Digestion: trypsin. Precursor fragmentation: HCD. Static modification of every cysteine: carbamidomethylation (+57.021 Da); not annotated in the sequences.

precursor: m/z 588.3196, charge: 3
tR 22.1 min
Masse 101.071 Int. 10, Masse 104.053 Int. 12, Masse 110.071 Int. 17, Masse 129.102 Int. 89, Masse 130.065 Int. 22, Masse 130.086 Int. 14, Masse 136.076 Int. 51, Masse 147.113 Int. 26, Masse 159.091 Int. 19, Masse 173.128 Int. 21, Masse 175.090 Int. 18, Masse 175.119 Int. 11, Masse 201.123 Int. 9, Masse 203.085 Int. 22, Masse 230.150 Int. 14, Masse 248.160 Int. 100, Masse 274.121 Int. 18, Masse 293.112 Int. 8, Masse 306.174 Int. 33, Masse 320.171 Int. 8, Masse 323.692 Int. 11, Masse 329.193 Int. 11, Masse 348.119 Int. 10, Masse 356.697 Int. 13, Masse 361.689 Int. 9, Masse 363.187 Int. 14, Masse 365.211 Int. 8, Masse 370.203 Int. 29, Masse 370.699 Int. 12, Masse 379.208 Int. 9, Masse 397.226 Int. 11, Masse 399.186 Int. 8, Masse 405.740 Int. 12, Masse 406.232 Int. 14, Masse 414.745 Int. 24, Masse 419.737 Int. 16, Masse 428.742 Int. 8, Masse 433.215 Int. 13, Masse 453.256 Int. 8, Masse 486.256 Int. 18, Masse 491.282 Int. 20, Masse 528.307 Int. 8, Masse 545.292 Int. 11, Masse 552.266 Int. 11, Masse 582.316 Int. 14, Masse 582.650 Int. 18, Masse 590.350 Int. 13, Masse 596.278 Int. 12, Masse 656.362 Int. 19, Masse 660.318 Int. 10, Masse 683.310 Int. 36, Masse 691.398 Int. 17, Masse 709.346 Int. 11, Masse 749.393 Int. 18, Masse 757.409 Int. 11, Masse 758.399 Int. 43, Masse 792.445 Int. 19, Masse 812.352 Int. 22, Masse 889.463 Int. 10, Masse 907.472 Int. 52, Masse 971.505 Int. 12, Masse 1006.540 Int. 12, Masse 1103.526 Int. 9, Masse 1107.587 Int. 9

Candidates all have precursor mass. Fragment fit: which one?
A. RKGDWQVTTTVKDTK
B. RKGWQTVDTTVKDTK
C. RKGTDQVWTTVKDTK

Which one? B, RKGWQTVDTTVKDTK. Matched b and y ions: 10 for A, 18 for B and 10 for C.

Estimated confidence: 0.99
Fragment ions: 147.113 [y1 +K], 248.160 [y2 +T], 363.187 [y3 +D], 491.282 [y4 +K], 590.350 [y5 +V], 691.398 [y6 +T], 792.445 [y7 +T], 907.472 [y8 +D], 1006.540 [y9 +V], 1107.587 [y10 +T], 528.307 [b4], 656.362 [b5 +Q], 757.409 [b6 +T], 379.208 [b6^2], 428.742 [b7^2 +V], 971.505 [b8 +D], 486.256 [b8^2], 758.399 [b13^2], 129.102 [y1-H2O], 130.086 [y1-NH3], 230.150 [y2-H2O], 889.463 [y8-H2O], 545.292 [y10-H2O^2], 320.171 [b5-NH3^2], 370.203 [b6-H2O^2], 370.699 [b6-NH3^2], 419.737 [b7-H2O^2], 749.393 [b13-H2O^2], 582.316 [parent-H2O^3], 173.128 [internal TV-CO], 201.123 [internal TV], 101.071 [imm Q], 159.091 [imm W], 582.650 [parent-H2O^3 13C]